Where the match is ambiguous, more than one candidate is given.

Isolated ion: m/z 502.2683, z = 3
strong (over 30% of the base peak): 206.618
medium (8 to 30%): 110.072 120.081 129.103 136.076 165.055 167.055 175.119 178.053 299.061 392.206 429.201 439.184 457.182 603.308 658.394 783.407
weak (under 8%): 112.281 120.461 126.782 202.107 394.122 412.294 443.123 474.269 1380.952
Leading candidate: KGIIM(+15.99)VPM(+15.99)EEAVR [highly likely, 90%]
Calculated mass: 1503.7789 Da; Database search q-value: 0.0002; From protein: Fe-S cluster assembly protein SufB (sufB, A0A5C0XPR0); Position in protein: 147-159; Species: Pyrococcus furiosus; Observed mass: 1503.783 Da
Peak assignments:
mz,ion
175.119,y1
474.269,y4
603.308,y5
412.294,b4
658.394,b6
783.407,y7-CH4SO

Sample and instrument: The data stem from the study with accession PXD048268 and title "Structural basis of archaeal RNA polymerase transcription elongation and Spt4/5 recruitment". This sample is of Pyrococcus furiosus origin. Experimental condition: strain: HisOnly; material: His-tag affinity eluate from cell lysate; genotype: plasmid expressing 6xHis-tag only; treatment: pulldown bait: His-tag only (control); time: 12 hours growth; medium: half-strength SME with yeast extract, peptone, pyruvate; setting: 95 °C, anaerobic. Peptides were produced with trypsin as the protease. Spectra from Q Exactive HF.